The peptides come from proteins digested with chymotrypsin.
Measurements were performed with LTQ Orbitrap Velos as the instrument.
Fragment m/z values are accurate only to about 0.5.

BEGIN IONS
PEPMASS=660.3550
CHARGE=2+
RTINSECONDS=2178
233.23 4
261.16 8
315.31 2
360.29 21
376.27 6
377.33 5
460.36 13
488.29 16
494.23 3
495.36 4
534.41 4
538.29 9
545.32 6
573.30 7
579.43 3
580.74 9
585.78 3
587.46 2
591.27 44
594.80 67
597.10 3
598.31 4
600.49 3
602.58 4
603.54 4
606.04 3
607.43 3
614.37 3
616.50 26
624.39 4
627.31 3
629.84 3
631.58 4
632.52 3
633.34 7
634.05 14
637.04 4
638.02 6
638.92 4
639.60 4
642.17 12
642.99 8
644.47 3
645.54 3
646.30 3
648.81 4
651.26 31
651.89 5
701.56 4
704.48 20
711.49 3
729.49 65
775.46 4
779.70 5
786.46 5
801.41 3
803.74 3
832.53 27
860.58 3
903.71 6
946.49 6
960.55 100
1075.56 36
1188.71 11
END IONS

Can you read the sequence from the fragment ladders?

Precursor m/z 660.3550 at 2+ works out to 1318.695 Da neutral mass.

y series, read from the C-terminus, beginning at water plus a proton (19.018):
y(n) 534.41: +515.39 = an unresolved gap
y(n) 591.27: +56.86 = G
y(n) 704.48: +113.21 = L/I
y(n) 775.46: +70.98 = A
y(n) 832.53: +57.07 = G
y(n) 960.55: +128.02 = a gap that could be K/Q, or A + G
Subtract the last y ion from the whole peptide (MH+): 359.15 = an unresolved gap

Here is the b series, read from the N-terminus and starting from a proton (1.007):
b2 261.16: +260.15 = a gap that could be E + M, or F + L/I, or L/I + M(+15.99), or P + Y
b3 360.29: +99.13 = V
b(n) 488.29: +128.00 = a gap that could be K/Q, or A + G
b(n) 545.32: +57.03 = G
b(n) 616.50: +71.18 = A
b(n) 729.49: +112.99 = L/I
b(n) 786.46: +56.97 = G
b(n) 946.49: +160.03 = C(+57.02)
b(n) 1075.56: +129.07 = E
b(n) 1188.71: +113.15 = L/I
Delta mass, final b ion to full peptide (MH+ minus water): 112.98 = L/I

Reading, N- to C-terminus: <gap 260.15>V<gap 128.00>GALGC(cam)ELL (unresolved stretches are given as masses). Each L may be isoleucine.

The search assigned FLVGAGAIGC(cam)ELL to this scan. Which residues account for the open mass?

FL accounts for the 260.15 gap (calc. 260.152).
GA accounts for the 128.00 gap (calc. 128.059).
The whole peptide comes to 1318.696 Da, against 1318.695 measured.

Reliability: 99%
Matched peaks: 233.23 a(2), 261.16 b(2), 360.29 b(3), 460.36 a(5), 488.29 b(5), 534.41 y(4), 545.32 b(6), 573.30 y(5)-H2O, 591.27 y(5), 598.31 b(7)-H2O, 616.50 b(7), 651.26 parent-H2O++, 704.48 y(6), 711.49 b(8)-H2O, 729.49 b(8), 775.46 y(7), 786.46 b(9), 832.53 y(8), 946.49 b(10), 960.55 y(10), 1075.56 b(11), 1188.71 b(12)